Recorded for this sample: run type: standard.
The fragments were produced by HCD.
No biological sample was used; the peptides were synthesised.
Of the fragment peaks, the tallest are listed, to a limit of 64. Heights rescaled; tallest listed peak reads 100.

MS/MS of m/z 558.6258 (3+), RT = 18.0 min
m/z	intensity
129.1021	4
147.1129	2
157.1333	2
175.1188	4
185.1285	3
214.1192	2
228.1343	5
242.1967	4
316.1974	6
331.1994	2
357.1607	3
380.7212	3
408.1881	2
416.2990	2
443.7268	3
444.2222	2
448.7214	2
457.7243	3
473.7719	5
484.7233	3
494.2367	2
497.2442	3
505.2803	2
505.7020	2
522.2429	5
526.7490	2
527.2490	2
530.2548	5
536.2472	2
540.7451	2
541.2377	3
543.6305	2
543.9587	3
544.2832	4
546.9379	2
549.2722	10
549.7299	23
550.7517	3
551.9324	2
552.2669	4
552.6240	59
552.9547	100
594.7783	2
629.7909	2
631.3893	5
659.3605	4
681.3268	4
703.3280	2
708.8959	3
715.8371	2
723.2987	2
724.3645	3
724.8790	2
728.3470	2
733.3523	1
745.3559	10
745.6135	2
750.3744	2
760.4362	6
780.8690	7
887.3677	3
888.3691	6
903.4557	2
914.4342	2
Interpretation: C[Carbamidomethyl]PVKQDSVESQLKR
Conf.: very strong
Could also be: n/a
Modified residues: carbamidomethylation on C1 | Elemental formula: C69H120N22O24S | Precursor error: -0.6 ppm | Intensity explained: 59% | Precursor neutral mass: 1672.856 Da | Order not shown by the fragments: K4-D6, S10-Q11, L12-K13
Explained peaks: 175.1188 -> y1 | 316.1974 -> y5^2 | 357.1607 -> b3 | 380.7212 -> y6^2 | 408.1881 -> b7^2 | 416.2990 -> y3 | 448.7214 -> b8-H2O^2 | 457.7243 -> b8^2 | 473.7719 -> y8^2 | 505.2803 -> y13^3 | 522.2429 -> b9^2 | 552.6240 -> precursor-H2O^3 | 552.9547 -> precursor-NH3^3 | 629.7909 -> b11^2 | 631.3893 -> y5 | 659.3605 -> y11^2 | 708.8959 -> y12^2 | 728.3470 -> b6 | 750.3744 -> b13^2 | 760.4362 -> y6 | 914.4342 -> b8